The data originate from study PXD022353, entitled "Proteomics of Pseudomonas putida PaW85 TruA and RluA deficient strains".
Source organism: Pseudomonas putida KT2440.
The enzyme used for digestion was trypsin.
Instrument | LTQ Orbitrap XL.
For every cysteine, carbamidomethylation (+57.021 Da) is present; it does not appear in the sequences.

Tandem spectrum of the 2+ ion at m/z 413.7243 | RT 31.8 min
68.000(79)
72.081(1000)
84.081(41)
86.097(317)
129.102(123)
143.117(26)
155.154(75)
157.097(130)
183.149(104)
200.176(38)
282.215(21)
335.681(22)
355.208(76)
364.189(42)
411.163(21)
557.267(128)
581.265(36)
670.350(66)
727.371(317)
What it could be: {"VGLSDHAK": "high"}
Modified residues: none; Mass error: -0.5 ppm; Share of listed intensity explained: 86%; Bonds covered: 4 of 7; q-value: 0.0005; From protein: Methionine import ATP-binding protein MetN 1 (metN1, Q88RL5)
Identified fragments:
72.081  immonium V
84.081  immonium K-17
86.097  immonium L/I
129.102  a2
157.097  b2
335.681  y6^2+
355.208  y3
364.189  y7^2+
411.163  internal-SDHA
557.267  y5
670.350  y6
727.371  y7